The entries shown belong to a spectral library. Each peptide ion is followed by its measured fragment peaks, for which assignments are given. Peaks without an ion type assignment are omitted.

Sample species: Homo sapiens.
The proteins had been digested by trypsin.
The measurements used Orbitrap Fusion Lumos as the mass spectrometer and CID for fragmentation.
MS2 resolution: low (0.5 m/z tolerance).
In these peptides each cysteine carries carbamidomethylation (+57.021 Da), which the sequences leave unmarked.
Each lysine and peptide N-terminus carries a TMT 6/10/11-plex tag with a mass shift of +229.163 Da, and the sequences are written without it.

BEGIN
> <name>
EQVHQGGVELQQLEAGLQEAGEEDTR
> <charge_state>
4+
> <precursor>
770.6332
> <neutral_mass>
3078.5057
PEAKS
276.15 / 11 = y2
391.19 / 7 = y3
520.27 / 19 = y4
532.85 / 9 = b8 2+
597.33 / 18 = b9 2+
638.52 / 8 = y12 2+
653.83 / 19 = b10 2+
706.30 / 68 = y6
707.29 / 8 = y6 isotope
717.91 / 27 = b11 2+
777.35 / 20 = y7
782.02 / 40 = b12 2+
838.45 / 34 = b13 2+
903.07 / 61 = b14 2+
906.33 / 29 = y8
929.52 / 7 = b15-H2O 2+
938.58 / 65 = b15 2+
967.08 / 100 = b16 2+
1014.64 / 7 = b17-H2O 2+
1023.60 / 74 = b17 2+
1034.42 / 21 = y9
1087.67 / 16 = b18 2+
1204.46 / 10 = y11
END
Confidence: 99%

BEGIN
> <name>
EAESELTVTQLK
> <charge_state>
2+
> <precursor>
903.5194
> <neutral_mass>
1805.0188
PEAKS
359.20 / 14 = b1
376.33 / 33 = y1
489.39 / 20 = y2
559.29 / 37 = b3
599.33 / 17 = y3-H2O
617.46 / 16 = y3
646.23 / 14 = b4
718.45 / 60 = y4
775.37 / 59 = b5
817.54 / 19 = y5
888.43 / 44 = b6
894.82 / 100 = prec-H2O 2+
918.56 / 36 = y6
971.45 / 19 = b7-H2O
989.60 / 24 = b7
1031.73 / 29 = y7
1070.50 / 40 = b8-H2O
1088.55 / 22 = b8
1160.74 / 13 = y8
1189.53 / 16 = b9
1247.69 / 42 = y9
1317.67 / 16 = b10
1376.82 / 20 = y10
1430.73 / 26 = b11
1447.75 / 23 = y11
END
Confidence: 99%

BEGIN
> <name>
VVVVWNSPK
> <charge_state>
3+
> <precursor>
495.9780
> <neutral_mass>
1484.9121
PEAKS
159.04 / 5 = imm(W)
237.21 / 28 = y2 2+
280.71 / 8 = y3 2+
301.14 / 12 = a1
328.86 / 17 = y4-H2O 2+
337.73 / 5 = y4 2+
376.30 / 13 = y1
400.25 / 3 = a2
406.78 / 19 = b5 2+
421.96 / 20 = y5-H2O 2+
430.83 / 9 = y5 2+
463.83 / 17 = b6 2+
473.35 / 100 = y2
474.35 / 9 = y2 isotope
490.01 / 90 = prec-H2O 3+
498.33 / 13 = b7-H2O 2+
507.39 / 85 = b7 2+
527.37 / 12 = b3
560.32 / 18 = y3
626.40 / 60 = b4
627.36 / 8 = b4 isotope
674.36 / 4 = y4
812.50 / 19 = b5
813.49 / 3 = b5 isotope
926.52 / 8 = b6
995.52 / 4 = b7-H2O
1013.53 / 8 = b7
END
Confidence: 99%

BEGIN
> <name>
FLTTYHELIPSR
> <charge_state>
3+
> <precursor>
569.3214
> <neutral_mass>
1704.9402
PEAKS
342.24 / 6 = y3-NH3
359.20 / 49 = y3
426.33 / 58 = y7 2+
472.27 / 42 = y4
473.39 / 14 = y4 isotope
490.36 / 5 = b2
496.87 / 86 = b6 2+
561.36 / 96 = b7 2+
585.35 / 82 = y5
586.30 / 11 = y5 isotope
591.25 / 7 = b3
617.94 / 100 = b8 2+
674.44 / 51 = b9 2+ or b4-H2O
692.46 / 22 = b4
714.39 / 97 = y6
715.36 / 17 = y6 isotope
766.42 / 6 = b11 2+
837.47 / 15 = b5-H2O
851.48 / 16 = y7
855.54 / 72 = b5
856.49 / 10 = b5 isotope
END
Confidence: 99%

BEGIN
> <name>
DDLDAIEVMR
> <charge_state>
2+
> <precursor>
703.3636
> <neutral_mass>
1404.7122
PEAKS
345.22 / 15 = b1
405.15 / 22 = y3
460.20 / 58 = b2
461.26 / 24 = b2 isotope
688.31 / 100 = b4
718.34 / 63 = y6
759.34 / 20 = b5
872.42 / 9 = b6
946.48 / 26 = y8
1001.47 / 23 = b7
END
Confidence: 99%

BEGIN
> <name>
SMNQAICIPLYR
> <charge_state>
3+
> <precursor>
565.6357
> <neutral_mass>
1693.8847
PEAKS
331.31 / 4 = y5 2+
345.71 / 26 = b4 2+
381.24 / 69 = b5 2+
411.33 / 19 = y6 2+
437.77 / 83 = b6 2+
448.29 / 6 = b2
467.85 / 25 = y7 2+
503.24 / 5 = y8 2+
517.82 / 43 = b7 2+
530.28 / 90 = y4-H2O
548.37 / 100 = y4
549.33 / 11 = y4 isotope
574.29 / 8 = b8 2+
661.40 / 30 = y5
690.33 / 14 = b4
744.42 / 7 = b5-NH3
761.40 / 68 = b5
762.37 / 8 = b5 isotope
821.47 / 94 = y6
822.43 / 17 = y6 isotope
874.46 / 19 = b6
934.56 / 23 = y7
1034.57 / 6 = b7
1147.60 / 5 = b8
END
Confidence: 99%